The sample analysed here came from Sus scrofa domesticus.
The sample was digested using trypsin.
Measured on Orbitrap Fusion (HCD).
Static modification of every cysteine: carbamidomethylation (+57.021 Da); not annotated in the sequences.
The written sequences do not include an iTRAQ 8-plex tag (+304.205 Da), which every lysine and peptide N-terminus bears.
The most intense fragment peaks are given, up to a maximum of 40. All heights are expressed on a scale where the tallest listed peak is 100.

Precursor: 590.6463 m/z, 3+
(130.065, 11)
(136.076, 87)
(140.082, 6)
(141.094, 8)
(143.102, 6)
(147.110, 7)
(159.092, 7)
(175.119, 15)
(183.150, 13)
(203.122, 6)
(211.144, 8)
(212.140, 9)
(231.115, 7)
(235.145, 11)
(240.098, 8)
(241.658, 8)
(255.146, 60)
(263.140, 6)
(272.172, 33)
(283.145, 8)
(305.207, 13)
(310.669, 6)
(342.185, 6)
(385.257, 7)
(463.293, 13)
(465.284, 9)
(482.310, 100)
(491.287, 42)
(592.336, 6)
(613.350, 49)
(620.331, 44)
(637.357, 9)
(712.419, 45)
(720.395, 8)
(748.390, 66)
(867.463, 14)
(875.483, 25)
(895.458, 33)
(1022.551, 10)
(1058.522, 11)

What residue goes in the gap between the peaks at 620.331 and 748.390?
Gap: 128.059 | Match: glutamine (Q) | Residue mass: 128.059

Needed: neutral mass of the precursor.
1768.917 Da, obtained as 3 × (m/z − 1.00728).

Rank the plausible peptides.
WEQFYVMPLPR
Match confidence: 0.99

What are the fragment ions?
482.310 (y4), 136.076 (Y immonium), 748.390 (b3), 255.146 (y2-NH3), 613.350 (y5), 712.419 (y6), 620.331 (b2), 895.458 (b4), 272.172 (y2), 875.483 (y7), 175.119 (y1), 867.463 (a4), 183.150 (int(PL-CO)), 1058.522 (b5), 235.145 (int(YV-CO)), 1022.551 (y8), 465.284 (y4-NH3), 241.658 (y4(2+)), 720.395 (a3), 211.144 (int(PL)), 231.115 (int(VM)), 385.257 (y3), 159.092 (W immonium), 592.336 (a2), 342.185 (int(MPL)), 203.122 (int(VM-CO)), 263.140 (int(YV))

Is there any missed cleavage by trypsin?
No site was missed.

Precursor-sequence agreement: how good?
Calculation gives m/z 590.6499, hence an error of -6.0 ppm.

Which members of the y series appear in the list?
y1, y2, y3, y4, y5, y6, y7 and y8.